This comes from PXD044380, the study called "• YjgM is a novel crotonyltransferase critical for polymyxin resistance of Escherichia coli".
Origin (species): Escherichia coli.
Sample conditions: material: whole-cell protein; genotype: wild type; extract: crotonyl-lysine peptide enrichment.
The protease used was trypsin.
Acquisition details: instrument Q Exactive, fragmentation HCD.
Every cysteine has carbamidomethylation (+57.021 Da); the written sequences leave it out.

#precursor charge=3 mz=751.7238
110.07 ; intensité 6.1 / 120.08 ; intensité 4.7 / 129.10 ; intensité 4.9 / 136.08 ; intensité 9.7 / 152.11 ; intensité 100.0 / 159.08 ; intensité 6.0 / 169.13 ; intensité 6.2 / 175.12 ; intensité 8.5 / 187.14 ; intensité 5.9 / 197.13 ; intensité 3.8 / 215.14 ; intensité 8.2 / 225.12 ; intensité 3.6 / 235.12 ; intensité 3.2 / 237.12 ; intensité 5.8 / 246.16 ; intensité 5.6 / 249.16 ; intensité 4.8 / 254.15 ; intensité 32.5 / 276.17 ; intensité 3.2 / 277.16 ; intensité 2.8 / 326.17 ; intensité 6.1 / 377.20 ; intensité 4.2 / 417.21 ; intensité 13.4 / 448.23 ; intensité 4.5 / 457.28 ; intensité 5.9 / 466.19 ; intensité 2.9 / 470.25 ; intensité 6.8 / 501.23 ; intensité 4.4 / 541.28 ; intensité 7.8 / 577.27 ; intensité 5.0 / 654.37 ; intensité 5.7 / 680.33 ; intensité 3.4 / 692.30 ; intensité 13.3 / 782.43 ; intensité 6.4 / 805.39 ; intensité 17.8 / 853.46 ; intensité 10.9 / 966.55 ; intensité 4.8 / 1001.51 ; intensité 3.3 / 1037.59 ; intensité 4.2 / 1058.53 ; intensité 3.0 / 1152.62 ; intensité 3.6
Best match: GK[+68.0262]YITIENNDALAQLAGHTR
Chance of being right: 99%
Modified residues: crotonylation on K2
Formula: C98H157N29O32
Monoisotopic mass: 2252.1549 Da
Bonds covered: 12 of 19
Protein's organism: Escherichia coli
Observed mass: 2252.150 Da
Order taken from the database: G1-K2, I4-N9, G17-H18
Fragment matches: 110.07 [H immonium]; 136.08 [Y immonium]; 175.12 [y1]; 237.12 [b2-NH3]; 254.15 [b2]; 276.17 [y2]; 417.21 [b3]; 470.25 [y4]; 541.28 [y5]; 654.37 [y6]; 782.43 [y7]; 853.46 [y8]; 966.55 [y9]; 1037.59 [y10]; 1152.62 [y11]